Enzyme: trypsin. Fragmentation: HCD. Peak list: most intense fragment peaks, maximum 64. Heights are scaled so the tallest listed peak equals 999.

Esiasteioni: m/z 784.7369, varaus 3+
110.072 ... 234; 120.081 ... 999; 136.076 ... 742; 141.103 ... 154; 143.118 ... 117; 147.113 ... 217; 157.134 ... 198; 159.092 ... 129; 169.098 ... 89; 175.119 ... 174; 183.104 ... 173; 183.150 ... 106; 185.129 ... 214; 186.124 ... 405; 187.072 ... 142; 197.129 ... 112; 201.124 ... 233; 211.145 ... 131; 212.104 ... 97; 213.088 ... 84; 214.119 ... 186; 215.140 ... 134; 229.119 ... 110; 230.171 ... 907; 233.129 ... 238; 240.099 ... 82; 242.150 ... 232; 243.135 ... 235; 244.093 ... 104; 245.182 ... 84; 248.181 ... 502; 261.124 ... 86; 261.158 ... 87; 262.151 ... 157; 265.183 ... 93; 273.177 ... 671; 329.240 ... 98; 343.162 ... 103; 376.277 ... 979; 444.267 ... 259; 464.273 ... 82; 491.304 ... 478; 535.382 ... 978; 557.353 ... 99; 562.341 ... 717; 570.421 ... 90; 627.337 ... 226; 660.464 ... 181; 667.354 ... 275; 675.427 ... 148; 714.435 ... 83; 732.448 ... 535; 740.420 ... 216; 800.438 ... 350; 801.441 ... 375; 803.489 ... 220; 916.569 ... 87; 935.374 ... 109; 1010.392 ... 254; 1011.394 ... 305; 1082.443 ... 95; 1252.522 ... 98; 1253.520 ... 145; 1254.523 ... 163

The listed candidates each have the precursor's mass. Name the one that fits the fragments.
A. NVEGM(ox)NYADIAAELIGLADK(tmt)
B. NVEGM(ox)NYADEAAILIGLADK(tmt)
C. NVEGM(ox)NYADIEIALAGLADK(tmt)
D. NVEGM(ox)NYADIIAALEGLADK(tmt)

C: NVEGM(ox)NYADIEIALAGLADK(tmt). The counts of b and y ions that match are 8 for A, 8 for B, 11 for C and 8 for D.

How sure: confident, 99%
What each peak is: 376.277 is y1, 491.304 is y2, 562.341 is y3, 675.427 is y4, 732.448 is y5, 803.489 is y6, 916.569 is y7, 214.119 is b2, 343.162 is b3, 1010.392 is b9, 1252.522 is b11, 714.435 is y5-H2O, 186.124 is a2, 242.150 is internal LAG, 136.076 is Y immonium, 230.171 is intact tag, 1011.394 is b9 isotope, 1253.520 is b11 isotope, 1254.523 is b11 2nd isotope